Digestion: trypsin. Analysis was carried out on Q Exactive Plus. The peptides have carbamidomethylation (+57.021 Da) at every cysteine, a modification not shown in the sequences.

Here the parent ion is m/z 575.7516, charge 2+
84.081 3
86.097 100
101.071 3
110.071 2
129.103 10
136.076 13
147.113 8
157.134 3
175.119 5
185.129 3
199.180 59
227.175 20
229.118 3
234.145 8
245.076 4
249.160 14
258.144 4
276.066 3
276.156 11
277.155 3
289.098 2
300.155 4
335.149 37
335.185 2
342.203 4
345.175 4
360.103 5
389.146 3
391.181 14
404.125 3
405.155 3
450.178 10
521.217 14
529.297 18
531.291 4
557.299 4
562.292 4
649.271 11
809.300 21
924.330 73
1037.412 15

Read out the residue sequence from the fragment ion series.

Precursor (2+) at m/z 575.7516: neutral mass 1149.489 Da.

y-ion ladder, read starting at the C-terminus, from H2O plus a proton (19.018):
y1 175.119: +156.101 = R
y2 335.149: +160.030 = C(+57.02)
y3 450.178: +115.029 = D
y4 521.217: +71.039 = A
y5 649.271: +128.054 = Q
y6 809.300: +160.029 = C(+57.02)
y7 924.330: +115.030 = D
y8 1037.412: +113.082 = L/I
MH+ - last y ion: 113.08 = L/I

b series read N-terminus first; origin at a proton (1.007):
b2 227.175: +226.168 = a mass that would fit L/I + L/I
b3 342.203: +115.028 = D

The assignment is ILDCQADCR, and calculation gives its mass as 1149.491 Da. Caveat: nothing in these steps tells L from I.

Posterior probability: 0.99
Fragment matches:
86.097,immonium L/I
101.071,immonium Q
175.119,y1
199.180,a2
227.175,b2
229.118,int(LD)
276.066,int(DC)
289.098,int(CQ)
335.149,y2
342.203,b3
389.146,int(LDC)
404.125,int(DCQ)
405.155,y6²⁺
450.178,y3
521.217,y4
649.271,y5
809.300,y6
924.330,y7
1037.412,y8